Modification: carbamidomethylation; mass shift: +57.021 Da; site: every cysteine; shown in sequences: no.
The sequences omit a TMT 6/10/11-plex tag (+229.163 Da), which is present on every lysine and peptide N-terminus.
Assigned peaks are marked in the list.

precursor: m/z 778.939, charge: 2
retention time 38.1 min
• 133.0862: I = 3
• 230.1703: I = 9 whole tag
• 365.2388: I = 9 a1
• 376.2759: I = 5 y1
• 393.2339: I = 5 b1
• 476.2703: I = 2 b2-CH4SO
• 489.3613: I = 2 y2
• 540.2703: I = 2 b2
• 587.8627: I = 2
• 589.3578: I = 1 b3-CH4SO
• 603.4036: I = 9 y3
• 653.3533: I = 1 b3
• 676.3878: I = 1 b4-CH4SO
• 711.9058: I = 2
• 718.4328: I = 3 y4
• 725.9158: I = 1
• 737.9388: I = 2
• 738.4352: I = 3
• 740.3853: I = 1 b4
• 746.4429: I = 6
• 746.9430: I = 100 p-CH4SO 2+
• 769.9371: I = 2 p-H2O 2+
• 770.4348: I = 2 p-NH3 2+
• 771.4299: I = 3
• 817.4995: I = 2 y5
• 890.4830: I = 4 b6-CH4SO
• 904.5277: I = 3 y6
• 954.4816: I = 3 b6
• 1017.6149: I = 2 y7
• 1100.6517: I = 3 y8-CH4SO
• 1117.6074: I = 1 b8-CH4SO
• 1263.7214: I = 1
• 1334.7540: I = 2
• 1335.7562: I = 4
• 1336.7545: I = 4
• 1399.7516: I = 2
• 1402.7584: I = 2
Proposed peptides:
1. YM[Oxidation]LSVDNLK (prob. 0.99)
Mods: oxidation on M2
Chemical formula: C64[13C]8H119N13[15N]2O20S
Matched intensity: 84%
Bonds covered: 8 of 8
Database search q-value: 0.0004
Protein match: Dynamin-1 (Dnm1, P39053)
Residues: 563-571

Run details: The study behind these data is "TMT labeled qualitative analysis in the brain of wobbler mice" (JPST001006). The sample was prepared from Mus musculus. Brain proteins digested, TMT-labelled, pooled, high-pH reversed-phase fractionated; LC-MS/MS on Q Exactive. Recorded for this sample: material: brain; tmt mix: wobbler and wild type; fraction: 5. The sample was digested using trypsin. Tandem mass spectra were obtained on Q Exactive.